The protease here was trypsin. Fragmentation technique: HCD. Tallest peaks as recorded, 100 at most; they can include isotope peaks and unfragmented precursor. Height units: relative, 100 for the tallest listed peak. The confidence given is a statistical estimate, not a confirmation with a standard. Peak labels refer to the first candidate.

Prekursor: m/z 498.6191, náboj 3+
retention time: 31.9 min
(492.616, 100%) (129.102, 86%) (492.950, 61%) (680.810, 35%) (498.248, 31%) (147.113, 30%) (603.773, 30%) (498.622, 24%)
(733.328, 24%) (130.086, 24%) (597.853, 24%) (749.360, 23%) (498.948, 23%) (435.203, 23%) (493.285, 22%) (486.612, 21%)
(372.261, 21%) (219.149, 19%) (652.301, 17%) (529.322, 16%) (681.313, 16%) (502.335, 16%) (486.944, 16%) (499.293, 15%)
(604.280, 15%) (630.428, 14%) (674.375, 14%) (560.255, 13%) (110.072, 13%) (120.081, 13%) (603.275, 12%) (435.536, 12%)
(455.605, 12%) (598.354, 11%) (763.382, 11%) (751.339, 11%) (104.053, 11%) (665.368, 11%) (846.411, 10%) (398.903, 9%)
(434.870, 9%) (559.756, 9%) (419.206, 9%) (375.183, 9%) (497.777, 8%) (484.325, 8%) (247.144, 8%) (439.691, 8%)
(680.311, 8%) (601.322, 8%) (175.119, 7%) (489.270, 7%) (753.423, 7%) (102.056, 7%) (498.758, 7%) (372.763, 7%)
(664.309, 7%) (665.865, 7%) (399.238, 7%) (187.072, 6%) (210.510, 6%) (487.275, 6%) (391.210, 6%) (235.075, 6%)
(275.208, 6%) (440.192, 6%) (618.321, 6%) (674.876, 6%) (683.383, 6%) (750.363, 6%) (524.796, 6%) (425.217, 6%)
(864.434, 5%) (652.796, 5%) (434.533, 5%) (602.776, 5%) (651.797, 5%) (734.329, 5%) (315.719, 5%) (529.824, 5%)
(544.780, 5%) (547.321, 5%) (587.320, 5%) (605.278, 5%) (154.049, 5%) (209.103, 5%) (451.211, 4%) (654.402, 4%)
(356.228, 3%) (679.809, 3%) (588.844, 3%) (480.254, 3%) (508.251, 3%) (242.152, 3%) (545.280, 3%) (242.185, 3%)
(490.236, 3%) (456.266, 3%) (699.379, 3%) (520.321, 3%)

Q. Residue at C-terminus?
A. Lysine, symbol K.

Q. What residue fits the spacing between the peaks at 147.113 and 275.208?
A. Subtraction gives 128.095, which matches the residue mass of lysine (K) (128.095).

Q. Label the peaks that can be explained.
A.
mz,ion
147.113,y1
275.208,y2
502.335,y4
630.428,y5
315.719,y5^2
372.261,y6^2
529.322,y9^2
597.853,y10^2
398.903,y10^3
654.402,y11^2
455.605,y12^3
187.072,b2
508.251,b5
751.339,b7
674.375,b12^2
129.102,y1-18
130.086,y1-17
484.325,y4-18
520.321,y9-18^2
588.844,y10-18^2
419.206,b4-18
490.236,b5-18
733.328,b7-18
846.411,b8-18
544.780,b10-18^2
601.322,b11-18^2
665.368,b12-18^2
102.056,a1
480.254,a5
492.616,precursor-18^3
498.622,precursor^3
209.103,int HA
242.185,int IK
356.228,int IKN
110.072,imm. H
372.763,y6^2 iso1
399.238,y10^3 iso1
492.950,precursor-18^3 iso1
493.285,precursor-18^3 iso2
529.824,y9^2 iso1
545.280,b10-18^2 iso1
598.354,y10^2 iso1
665.865,b12-18^2 iso1
674.876,b12^2 iso1
734.329,b7-18 iso1

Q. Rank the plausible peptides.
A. EGIHANEIKNLKK, probability 0.99